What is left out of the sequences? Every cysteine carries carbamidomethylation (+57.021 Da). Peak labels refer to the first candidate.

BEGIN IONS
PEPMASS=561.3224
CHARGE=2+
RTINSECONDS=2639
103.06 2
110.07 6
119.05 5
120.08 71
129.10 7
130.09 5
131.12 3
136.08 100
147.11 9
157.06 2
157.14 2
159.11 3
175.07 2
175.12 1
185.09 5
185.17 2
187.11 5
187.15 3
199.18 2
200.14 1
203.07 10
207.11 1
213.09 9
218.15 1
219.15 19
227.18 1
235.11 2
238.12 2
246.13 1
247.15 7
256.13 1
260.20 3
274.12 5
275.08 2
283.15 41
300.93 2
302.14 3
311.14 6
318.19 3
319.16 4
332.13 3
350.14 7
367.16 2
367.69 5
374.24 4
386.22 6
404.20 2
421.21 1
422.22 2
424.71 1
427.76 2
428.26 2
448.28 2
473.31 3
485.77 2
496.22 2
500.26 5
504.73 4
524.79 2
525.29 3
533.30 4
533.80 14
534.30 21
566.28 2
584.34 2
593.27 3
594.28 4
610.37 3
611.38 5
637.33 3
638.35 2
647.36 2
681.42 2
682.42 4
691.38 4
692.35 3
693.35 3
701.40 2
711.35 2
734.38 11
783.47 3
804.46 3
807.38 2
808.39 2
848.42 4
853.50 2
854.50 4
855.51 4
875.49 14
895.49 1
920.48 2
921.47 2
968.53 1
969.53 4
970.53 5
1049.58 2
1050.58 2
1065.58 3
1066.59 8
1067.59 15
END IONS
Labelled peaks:
147.11,y1 +K
260.20,y2 +L
448.28,y4 +ST
691.38,y6 +NE
804.46,y7 +L
875.49,y8 +A
247.15,b2 +FV
318.19,b3 +A
129.10,y1-H2O
130.09,y1-NH3
219.15,a2
120.08,immonium F
Possible identities:
1) FVALNESTLK (0.98)
Modified residues: none
Molecular formula: C51H84N12O16
Calculated mass: 1120.6128 Da
Precursor mass error: +15.5 ppm
Matched intensity: 25%
Cleavages seen: 6 of 9
From protein: NAD kinase (nadK, A0AAW9K489)
Organism: Carnobacterium maltaromaticum
Neutral mass: 1120.630 Da
Looks chimeric with: YFSDTPDATAHVNLK [z=3] - b2 311.14, y3 374.24, y4 473.31, y5 610.37, y6 681.42, y8 853.50, y9 968.53, y10 1065.58

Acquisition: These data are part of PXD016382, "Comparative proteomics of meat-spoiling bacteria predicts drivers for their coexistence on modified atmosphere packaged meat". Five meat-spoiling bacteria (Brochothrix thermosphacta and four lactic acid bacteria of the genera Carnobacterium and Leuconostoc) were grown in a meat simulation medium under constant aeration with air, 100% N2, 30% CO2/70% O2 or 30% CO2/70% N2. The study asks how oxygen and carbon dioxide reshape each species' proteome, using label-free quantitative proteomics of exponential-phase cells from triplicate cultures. Recorded for this sample: material: bacterial cells; medium: meat simulation medium; time: exponential growth phase. The proteins were cleaved with trypsin. Precursors were fragmented using HCD; instrument: Q Exactive HF-X.